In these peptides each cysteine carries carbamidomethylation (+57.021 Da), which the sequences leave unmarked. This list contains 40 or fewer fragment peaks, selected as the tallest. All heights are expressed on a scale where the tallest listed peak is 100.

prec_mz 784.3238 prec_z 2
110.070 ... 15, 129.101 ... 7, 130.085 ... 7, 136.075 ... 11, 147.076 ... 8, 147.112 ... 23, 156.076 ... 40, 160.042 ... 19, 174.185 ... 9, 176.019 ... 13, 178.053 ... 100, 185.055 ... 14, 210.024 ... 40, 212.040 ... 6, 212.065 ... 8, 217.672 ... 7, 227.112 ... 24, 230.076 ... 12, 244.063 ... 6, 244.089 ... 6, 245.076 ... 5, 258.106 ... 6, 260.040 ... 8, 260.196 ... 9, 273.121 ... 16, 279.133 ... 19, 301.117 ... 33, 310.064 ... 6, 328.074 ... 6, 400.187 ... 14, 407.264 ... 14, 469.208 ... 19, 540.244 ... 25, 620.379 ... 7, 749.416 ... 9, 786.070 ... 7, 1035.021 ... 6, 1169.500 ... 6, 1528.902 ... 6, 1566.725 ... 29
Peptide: DNDDDDEENVFLK [very high]
Formula: C64H94N16O30 | Error: +0.6 ppm | Intensity explained: 17% | Cleavages seen: 6 of 12 | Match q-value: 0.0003 | Organism: Mus musculus | Measured neutral mass: 1566.633 Da
Identified fragments: 147.112 -> y1; 260.196 -> y2; 407.264 -> y3; 620.379 -> y5; 749.416 -> y6; 230.076 -> b2; 129.101 -> y1-H2O; 130.085 -> y1-NH3; 212.065 -> b2-H2O; 328.074 -> b3-NH3

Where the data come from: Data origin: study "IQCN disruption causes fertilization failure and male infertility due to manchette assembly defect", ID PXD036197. Biological source: Mus musculus. Conditions of this sample: strain: C57BL/6J; material: testis; time: 8 weeks of age; extract: calmodulin immunoprecipitation eluate. The proteins underwent trypsin digestion. Instrument used: Q Exactive HF. Fragment m/z values are singly charged equivalents where a charge could be assigned, and as recorded otherwise.